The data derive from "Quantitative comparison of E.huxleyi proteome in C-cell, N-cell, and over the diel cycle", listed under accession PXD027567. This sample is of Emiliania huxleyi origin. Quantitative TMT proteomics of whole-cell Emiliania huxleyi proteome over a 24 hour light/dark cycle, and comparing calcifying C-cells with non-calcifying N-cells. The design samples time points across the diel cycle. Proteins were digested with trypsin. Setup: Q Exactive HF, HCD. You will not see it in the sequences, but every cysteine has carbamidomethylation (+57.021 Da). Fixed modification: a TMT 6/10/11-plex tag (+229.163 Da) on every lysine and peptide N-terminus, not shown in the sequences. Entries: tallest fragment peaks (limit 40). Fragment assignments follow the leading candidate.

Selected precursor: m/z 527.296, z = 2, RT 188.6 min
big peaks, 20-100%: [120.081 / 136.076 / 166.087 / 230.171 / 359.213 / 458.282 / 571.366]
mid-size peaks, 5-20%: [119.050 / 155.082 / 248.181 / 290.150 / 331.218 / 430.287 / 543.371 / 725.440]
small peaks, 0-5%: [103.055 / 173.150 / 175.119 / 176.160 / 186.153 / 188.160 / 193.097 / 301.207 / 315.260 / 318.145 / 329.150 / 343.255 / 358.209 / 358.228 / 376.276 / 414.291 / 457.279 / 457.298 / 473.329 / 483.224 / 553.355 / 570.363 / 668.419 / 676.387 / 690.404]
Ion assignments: 166.087 -> y1 | 329.150 -> y2 | 483.224 -> y4 | 359.213 -> b1 | 458.282 -> b2 | 571.366 -> b3 | 668.419 -> b4 | 725.440 -> b5 | 553.355 -> b3-H2O | 331.218 -> a1 | 430.287 -> a2 | 543.371 -> a3 | 155.082 -> int PG | 318.145 -> int PGY | 120.081 -> immonium F | 136.076 -> immonium Y | 230.171 -> tag ion
Candidates, best first:
- EVLPGYF 0.98
PTMs: only the fixed ones
Backbone bonds with an ion: 6 of 6
Protein: peptidylprolyl isomerase (EMIHUDRAFT_425817, R1EP75)
Location: 235-241
Precursor neutral mass: 1052.577 Da
Residues whose order the peaks leave open: none